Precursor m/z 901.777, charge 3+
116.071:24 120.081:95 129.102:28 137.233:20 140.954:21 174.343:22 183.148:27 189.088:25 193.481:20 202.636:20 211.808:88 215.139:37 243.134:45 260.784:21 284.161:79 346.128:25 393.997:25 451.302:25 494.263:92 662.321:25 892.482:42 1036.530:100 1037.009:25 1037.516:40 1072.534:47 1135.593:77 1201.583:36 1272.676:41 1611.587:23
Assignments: y4 (494.263) | y9 (1036.530) | y10 (1135.593) | y11 (1272.676) | y16(2+) (892.482) | y18(2+) (1037.009) | y19(2+) (1072.534) | y21(2+) (1201.583) | b2 (189.088) | y1-18 (129.102) | b3-18 (284.161) | internal-TL (215.139) | internal-LE (243.134) | y18(2+) isotope (1037.516)
Interpretation: STLEEAC[+57.0215]EADVLLHVIDISNPSYK, probability 0.90
Modifications: carbamidomethylation on C7; Formula: C117H187N29O42S; Calculated mass: 2702.3109 Da; Cleavages seen: 9 of 23; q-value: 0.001; Protein's organism: Clostridioides difficile; Observed mass: 2702.309 Da; Stretches of unproven order: S1-T2, C7-E8, A9-L13, I16-N20, P21-K24

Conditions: Sample organism: Clostridioides difficile 630. Sample details: strain: 630; material: spores; extract: total spore proteins, urea 8 M. Digestion protease: trypsin. For these measurements the instrument was Q Exactive HF and fragmentation was done by HCD.